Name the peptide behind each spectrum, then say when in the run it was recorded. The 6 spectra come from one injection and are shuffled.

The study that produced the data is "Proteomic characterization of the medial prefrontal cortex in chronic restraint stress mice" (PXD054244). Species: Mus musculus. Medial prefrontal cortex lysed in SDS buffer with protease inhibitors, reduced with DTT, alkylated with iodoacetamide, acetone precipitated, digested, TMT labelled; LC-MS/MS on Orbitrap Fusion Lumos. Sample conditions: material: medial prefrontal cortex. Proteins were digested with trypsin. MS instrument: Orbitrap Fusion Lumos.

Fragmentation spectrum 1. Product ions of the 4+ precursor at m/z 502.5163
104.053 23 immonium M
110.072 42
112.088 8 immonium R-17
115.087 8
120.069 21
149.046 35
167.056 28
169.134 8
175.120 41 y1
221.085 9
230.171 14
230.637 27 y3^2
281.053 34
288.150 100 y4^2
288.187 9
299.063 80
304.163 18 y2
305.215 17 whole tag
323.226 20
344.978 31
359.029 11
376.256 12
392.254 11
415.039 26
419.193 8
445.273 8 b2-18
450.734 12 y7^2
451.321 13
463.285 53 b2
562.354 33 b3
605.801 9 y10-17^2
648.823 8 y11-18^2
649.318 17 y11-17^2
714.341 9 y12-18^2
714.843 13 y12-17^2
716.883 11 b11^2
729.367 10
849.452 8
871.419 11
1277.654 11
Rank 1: [TMTpro]-SAVMSGNRPLDDRER
Certainty: 0.99
Also possible: none in contention
RT (min): 21.6

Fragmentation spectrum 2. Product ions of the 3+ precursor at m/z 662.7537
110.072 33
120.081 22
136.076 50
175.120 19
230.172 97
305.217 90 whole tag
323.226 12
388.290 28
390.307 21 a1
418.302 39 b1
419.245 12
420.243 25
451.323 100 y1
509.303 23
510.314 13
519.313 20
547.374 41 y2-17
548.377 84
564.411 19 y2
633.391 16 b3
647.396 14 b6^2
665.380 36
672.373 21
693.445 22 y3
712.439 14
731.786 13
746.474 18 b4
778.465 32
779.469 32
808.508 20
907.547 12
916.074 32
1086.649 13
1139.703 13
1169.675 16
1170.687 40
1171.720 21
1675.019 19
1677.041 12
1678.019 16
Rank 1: [TMTpro]-ISQLK[TMTpro]DELK[TMTpro]
Certainty: 0.99
Also possible: none in contention
RT (min): 40.6

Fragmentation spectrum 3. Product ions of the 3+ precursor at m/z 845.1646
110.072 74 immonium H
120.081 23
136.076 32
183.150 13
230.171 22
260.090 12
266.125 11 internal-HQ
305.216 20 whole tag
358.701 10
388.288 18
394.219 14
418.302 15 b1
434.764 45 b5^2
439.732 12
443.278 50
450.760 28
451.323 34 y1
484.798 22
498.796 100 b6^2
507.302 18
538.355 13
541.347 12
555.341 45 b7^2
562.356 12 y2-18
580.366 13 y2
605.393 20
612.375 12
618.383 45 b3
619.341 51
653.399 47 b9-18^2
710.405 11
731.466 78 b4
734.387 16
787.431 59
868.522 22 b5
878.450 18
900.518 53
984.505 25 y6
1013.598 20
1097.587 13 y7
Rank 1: [TMTpro]-LEALHQILTLLSGMEEK[TMTpro]
Certainty: 0.99
Also possible: none in contention
RT (min): 61.1

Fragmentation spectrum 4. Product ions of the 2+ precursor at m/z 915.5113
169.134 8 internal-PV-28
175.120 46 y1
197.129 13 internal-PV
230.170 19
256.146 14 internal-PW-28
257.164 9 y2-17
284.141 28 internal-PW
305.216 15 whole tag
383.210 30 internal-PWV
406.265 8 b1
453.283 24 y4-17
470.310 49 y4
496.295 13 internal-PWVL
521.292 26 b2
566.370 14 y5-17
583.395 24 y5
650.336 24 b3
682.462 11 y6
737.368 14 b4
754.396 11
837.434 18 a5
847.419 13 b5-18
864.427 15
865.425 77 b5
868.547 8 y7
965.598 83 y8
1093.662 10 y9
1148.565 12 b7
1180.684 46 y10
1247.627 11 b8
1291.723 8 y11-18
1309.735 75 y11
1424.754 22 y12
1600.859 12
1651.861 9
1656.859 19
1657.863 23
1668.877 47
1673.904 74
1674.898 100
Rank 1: [TMTpro]-TDESQPWVLPVVR
Certainty: 0.99
Also possible: none in contention
RT (min): 47.4

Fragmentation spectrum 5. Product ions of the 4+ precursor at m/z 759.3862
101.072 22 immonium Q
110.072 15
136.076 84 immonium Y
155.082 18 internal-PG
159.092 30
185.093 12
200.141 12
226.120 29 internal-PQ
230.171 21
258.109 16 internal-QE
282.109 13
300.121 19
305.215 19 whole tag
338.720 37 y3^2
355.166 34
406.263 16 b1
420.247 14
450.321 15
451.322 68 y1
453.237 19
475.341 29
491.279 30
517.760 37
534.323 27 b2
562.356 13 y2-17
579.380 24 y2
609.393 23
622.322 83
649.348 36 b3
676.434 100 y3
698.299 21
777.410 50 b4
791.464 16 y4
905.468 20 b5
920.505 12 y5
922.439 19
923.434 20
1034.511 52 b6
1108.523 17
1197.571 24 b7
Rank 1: [TMTpro]-TQDQQEYYVTTPGAEVEDPQK[TMTpro]
Certainty: 0.99
Also possible: none in contention
RT (min): 35.6

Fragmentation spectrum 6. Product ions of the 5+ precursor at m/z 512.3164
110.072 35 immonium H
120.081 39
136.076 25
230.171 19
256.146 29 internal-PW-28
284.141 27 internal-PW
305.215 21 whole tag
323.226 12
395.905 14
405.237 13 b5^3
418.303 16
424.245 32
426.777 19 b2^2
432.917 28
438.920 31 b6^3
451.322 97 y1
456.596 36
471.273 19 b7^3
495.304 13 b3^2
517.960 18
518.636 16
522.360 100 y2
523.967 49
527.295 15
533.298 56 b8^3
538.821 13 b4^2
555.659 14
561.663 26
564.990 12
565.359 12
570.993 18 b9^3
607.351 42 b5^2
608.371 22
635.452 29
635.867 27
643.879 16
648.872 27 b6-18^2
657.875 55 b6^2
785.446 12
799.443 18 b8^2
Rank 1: [TMTpro]-K[TMTpro]DHSHTPWIVIIAK[TMTpro]
Certainty: 0.99
Also possible: none in contention
RT (min): 38.3